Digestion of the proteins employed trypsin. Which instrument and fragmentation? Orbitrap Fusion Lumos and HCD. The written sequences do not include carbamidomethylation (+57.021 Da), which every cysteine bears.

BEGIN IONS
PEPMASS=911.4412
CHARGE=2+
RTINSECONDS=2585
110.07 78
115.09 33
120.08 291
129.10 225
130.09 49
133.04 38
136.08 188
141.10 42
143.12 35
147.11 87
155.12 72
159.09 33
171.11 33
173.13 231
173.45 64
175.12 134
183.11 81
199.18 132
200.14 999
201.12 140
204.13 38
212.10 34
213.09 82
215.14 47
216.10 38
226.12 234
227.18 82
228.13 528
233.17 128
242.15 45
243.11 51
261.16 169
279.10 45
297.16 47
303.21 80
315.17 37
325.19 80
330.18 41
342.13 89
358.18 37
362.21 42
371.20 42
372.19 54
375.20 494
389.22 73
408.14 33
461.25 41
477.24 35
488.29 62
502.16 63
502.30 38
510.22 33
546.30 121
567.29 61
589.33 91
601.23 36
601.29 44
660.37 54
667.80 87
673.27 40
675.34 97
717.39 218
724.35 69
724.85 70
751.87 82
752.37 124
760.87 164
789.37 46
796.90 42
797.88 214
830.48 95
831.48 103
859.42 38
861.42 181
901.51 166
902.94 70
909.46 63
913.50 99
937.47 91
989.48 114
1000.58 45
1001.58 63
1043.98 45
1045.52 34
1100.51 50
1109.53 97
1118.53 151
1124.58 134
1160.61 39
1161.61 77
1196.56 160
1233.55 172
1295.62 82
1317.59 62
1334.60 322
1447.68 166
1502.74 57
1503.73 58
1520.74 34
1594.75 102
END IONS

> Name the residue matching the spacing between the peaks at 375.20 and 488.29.
Spacing 113.09 -> leucine or isoleucine (L/I), residue mass 113.08.

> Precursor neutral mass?
Using (m/z − 1.00728) × 2, the mass is 1820.868 Da.

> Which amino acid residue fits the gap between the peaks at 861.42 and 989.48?
The gap equals 128.06 and corresponds to glutamine (Q), which has a residue mass of 128.06.

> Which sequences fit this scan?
{"NIFLTDEQWENERK": 0.99}

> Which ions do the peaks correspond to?
y1 147.11
y2 303.21
y4 546.30
y5 675.34
y6 861.42
y7 989.48
y8 1118.53
y9 1233.55
y10 1334.60
y10++ 667.80
y11 1447.68
y11++ 724.35
y12 1594.75
y12++ 797.88
b2 228.13
b3 375.20
b4 488.29
b5 589.33
y1-H2O 129.10
y1-NH3 130.09
y8-H2O 1100.51
y12-NH3++ 789.37
b3-NH3 358.18
a2 200.14
parent-NH3++ 902.94
int(LT) 215.14
int(IF-CO) 233.17
int(IF) 261.16
int(FLT) 362.21
int(FLTD) 477.24
immonium F 120.08
immonium W 159.09
y11++ isotope 724.85

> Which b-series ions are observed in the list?
b2, b3, b4 and b5.

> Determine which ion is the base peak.
Ion: a2. m/z: 200.14. Corresponds to the first 2 residues (NI), charge 1+, minus CO.